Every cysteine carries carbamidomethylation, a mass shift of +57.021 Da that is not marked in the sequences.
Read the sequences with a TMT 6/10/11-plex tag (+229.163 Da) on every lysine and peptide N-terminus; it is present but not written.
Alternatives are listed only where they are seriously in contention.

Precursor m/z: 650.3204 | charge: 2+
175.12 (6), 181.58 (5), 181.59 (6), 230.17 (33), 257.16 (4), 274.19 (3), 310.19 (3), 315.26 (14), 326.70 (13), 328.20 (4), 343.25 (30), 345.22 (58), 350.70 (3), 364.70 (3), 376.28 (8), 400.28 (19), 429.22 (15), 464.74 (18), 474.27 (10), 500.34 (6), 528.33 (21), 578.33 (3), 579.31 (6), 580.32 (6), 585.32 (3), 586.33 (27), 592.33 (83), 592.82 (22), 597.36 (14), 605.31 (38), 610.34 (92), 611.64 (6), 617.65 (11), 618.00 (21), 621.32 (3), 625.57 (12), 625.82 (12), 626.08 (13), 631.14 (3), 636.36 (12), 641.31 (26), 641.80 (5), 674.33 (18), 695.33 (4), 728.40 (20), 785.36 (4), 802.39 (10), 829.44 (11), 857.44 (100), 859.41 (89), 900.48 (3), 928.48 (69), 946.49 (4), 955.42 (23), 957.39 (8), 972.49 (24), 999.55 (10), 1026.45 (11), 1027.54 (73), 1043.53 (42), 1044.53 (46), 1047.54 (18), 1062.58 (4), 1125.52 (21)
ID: LGQS[Phospho]MEAVR - high
Mods: phosphorylation on S4
Molecular formula: C48[13C]4H92N14[15N]O19PS
Calculated mass: 1298.6257 Da
Error: +0.4 ppm
Intensity explained: 56%
Order not fixed by the main ion series: none
Peak labels: [(175.12, "y1"), (230.17, "intact tag"), (257.16, "y2-NH3"), (274.19, "y2"), (315.26, "a1"), (328.20, "y3-NH3"), (343.25, "b1"), (345.22, "y3"), (400.28, "b2"), (474.27, "y4"), (500.34, "a3"), (528.33, "b3"), (597.36, "b4-H3PO4"), (605.31, "y5"), (641.31, "precursor-H2O^2"), (641.80, "precursor-NH3^2"), (674.33, "y6-H3PO4"), (695.33, "b4"), (728.40, "b5-H3PO4"), (802.39, "y7-H3PO4"), (857.44, "b6-H3PO4"), (859.41, "y8-H3PO4"), (928.48, "b7-H3PO4"), (955.42, "b6"), (957.39, "y8"), (1026.45, "b7"), (1027.54, "b8-H3PO4"), (1125.52, "b8")]

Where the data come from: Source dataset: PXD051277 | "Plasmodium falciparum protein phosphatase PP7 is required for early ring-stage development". This one is from Plasmodium falciparum 3D7. Conditions of this sample: strain: 3D7 DiCre PP7-HA:loxP; material: schizonts (saponin-lysed parasite pellet); medium: RPMI 1640 with Albumax II in human erythrocytes; extract: SMOAC phosphopeptide enrichment, basic reversed-phase fractionation; tmt channels: vehicle (DMSO) vs rapamycin-induced PP7 disruption, 5 each; fraction: fraction 4. The sample was digested using trypsin. Measured on Orbitrap Eclipse (CID).